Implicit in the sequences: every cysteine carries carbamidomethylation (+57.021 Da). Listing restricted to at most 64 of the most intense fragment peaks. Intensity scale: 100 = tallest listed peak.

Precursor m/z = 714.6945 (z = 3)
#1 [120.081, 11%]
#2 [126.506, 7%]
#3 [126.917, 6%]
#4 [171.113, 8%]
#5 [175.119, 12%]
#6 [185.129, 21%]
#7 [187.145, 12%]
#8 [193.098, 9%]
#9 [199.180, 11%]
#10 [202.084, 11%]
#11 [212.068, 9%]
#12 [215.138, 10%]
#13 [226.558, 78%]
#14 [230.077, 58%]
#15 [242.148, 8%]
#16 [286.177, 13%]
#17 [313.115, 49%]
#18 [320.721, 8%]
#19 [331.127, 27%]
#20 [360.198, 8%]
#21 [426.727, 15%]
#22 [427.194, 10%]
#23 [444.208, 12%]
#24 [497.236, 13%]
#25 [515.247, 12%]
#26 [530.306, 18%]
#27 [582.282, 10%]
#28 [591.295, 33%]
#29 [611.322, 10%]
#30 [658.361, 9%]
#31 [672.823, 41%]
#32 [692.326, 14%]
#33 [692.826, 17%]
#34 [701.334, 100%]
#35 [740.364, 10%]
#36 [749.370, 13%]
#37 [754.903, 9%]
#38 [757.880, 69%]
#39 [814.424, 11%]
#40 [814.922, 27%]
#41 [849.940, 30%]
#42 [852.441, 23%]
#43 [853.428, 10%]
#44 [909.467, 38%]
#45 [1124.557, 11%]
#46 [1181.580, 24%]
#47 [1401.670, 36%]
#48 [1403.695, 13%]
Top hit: NDTLALIGYGSQGHGQGLNAR - 0.99
Mods: none
Calculated monoisotopic mass: 2141.0614 Da
Mass error: +0.1 ppm
Explained intensity: 78%
Residues whose order the peaks leave open: N1-D2, S11-Q12, H14-G15, G17-L18, N19-A20
Peak labels:
701.334 y14 2+
757.880 y15 2+
230.077 b2
313.115 b3-H2O
672.823 y13 2+
909.467 y9
1401.670 y14
591.295 y12 2+
849.940 y17 2+
331.127 b3
1181.580 y12
852.441 y8
185.129 LA internal
530.306 y5
692.826 y14-NH3 2+
426.727 y8 2+
692.326 y14-H2O 2+
286.177 TLA internal
749.370 y15-NH3 2+
497.236 b5-H2O
187.145 TL-CO internal
515.247 b5
175.119 y1
444.208 b4
202.084 a2
1124.557 y11
814.424 y16 2+
215.138 TL internal
582.282 y12-H2O 2+
658.361 y6
212.068 b2-H2O
171.113 IG internal
360.198 y3

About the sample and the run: This sample is of Fomitopsis pinicola origin. For digestion, trypsin was used. Acquired on Orbitrap Exploris 480.